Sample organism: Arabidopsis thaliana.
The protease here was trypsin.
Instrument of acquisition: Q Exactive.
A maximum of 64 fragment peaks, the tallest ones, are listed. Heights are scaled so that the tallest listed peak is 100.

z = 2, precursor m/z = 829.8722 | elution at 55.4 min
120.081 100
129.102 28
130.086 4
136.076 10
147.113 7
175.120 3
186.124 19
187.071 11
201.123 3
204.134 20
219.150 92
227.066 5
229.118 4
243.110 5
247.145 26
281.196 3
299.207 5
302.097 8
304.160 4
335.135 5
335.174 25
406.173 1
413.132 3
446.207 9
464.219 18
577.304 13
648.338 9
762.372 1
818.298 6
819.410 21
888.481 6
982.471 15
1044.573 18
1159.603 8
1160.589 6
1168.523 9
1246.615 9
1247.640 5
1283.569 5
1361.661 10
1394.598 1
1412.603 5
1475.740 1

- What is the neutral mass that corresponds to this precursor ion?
  1657.730 Da, from (m/z − 1.00728) × 2.

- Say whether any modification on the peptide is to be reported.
  None.

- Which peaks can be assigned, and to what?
  y1 +K 147.113, y2 +G 204.134, y3 +M 335.174, y4 +E 464.219, y5 +L 577.304, y6 +A 648.338, y7 +N 762.372, y8 +G 819.410, y9 +Y 982.471, y11 +GE 1168.523, y12 +D 1283.569, y13 +E 1412.603, b2 +FV 247.145, y1-H2O 129.102, y1-NH3 130.086, y2-H2O 186.124, y4-H2O 446.207, y13-H2O 1394.598, a2 219.150, int(GE) 187.071, int(VE-CO) 201.123, int(VE) 229.118, int(GNA) 243.110, int(EDG) 302.097, int(YGN) 335.135, int(YGNA) 406.173, imm. F 120.081, imm. Y 136.076

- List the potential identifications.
  FVEDGEYGNALEMGK - 99%

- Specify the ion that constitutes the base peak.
  What appears at m/z 120.081 is imm. F, namely the immonium ion of phenylalanine.

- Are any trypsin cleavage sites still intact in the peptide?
  No.

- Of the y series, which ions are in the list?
  y1, y2, y3, y4, y5, y6, y7, y8, y9, y11, y12 and y13.